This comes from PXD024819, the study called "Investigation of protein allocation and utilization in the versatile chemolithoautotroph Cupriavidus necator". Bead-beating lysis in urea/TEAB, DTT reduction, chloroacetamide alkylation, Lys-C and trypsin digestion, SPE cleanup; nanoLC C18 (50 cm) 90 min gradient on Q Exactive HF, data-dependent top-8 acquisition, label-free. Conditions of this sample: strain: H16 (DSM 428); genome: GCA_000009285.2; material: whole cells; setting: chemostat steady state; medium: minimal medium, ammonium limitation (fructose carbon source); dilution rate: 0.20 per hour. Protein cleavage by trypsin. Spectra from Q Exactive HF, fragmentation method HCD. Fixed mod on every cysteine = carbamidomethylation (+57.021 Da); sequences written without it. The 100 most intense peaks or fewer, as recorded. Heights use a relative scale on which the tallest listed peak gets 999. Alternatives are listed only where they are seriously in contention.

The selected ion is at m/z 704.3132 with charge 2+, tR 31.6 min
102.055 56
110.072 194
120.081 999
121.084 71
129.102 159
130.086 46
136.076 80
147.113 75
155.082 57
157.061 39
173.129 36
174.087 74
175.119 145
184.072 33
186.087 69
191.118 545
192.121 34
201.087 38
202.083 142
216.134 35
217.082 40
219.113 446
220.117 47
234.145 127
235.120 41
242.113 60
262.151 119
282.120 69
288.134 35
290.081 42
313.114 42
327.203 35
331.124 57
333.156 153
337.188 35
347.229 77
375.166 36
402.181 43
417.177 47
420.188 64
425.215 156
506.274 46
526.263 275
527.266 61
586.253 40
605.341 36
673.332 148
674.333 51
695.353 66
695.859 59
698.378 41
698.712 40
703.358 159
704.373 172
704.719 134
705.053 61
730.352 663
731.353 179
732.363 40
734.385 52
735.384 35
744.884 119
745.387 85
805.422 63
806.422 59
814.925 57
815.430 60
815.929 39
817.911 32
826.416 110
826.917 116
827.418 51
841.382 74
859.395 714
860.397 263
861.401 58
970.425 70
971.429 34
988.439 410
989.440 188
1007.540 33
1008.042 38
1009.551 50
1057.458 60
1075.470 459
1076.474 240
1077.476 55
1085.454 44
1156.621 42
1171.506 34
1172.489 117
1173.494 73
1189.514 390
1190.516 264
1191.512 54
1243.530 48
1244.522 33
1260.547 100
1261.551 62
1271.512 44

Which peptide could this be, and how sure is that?
FANSEEGFTYSR
Confidence in the match: confident, 99%

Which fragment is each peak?
175.119 (y1), 262.151 (y2), 425.215 (y3), 526.263 (y4), 673.332 (y5), 730.352 (y6), 859.395 (y7), 988.439 (y8), 1075.470 (y9), 1189.514 (y10), 1260.547 (y11), 219.113 (b2), 333.156 (b3), 420.188 (b4), 841.382 (y7-H2O), 970.425 (y8-H2O), 1057.458 (y9-H2O), 1171.506 (y10-H2O), 1172.489 (y10-NH3), 586.253 (y10-H2O(2+)), 1243.530 (y11-NH3), 402.181 (b4-H2O), 191.118 (a2), 174.087 (int NS-CO), 184.072 (int NS-H2O), 186.087 (int AN), 202.083 (int NS), 217.082 (int SE), 313.114 (int NSE-H2O), 331.124 (int NSE), 102.055 (immonium E), 120.081 (immonium F), 136.076 (immonium Y), 121.084 (immonium F+i), 192.121 (a2+i), 220.117 (b2+i), 527.266 (y4+i), 674.333 (y5+i), 731.353 (y6+i), 732.363 (y6+2i), 860.397 (y7+i), 861.401 (y7+2i), 971.429 (y8-H2O+i), 989.440 (y8+i), 1076.474 (y9+i), 1077.476 (y9+2i), 1173.494 (y10-NH3+i), 1190.516 (y10+i), 1191.512 (y10+2i), 1261.551 (y11+i)

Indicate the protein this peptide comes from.
O-succinylhomoserine sulfhydrylase (metB, Q0K8I3), residues 51 to 62.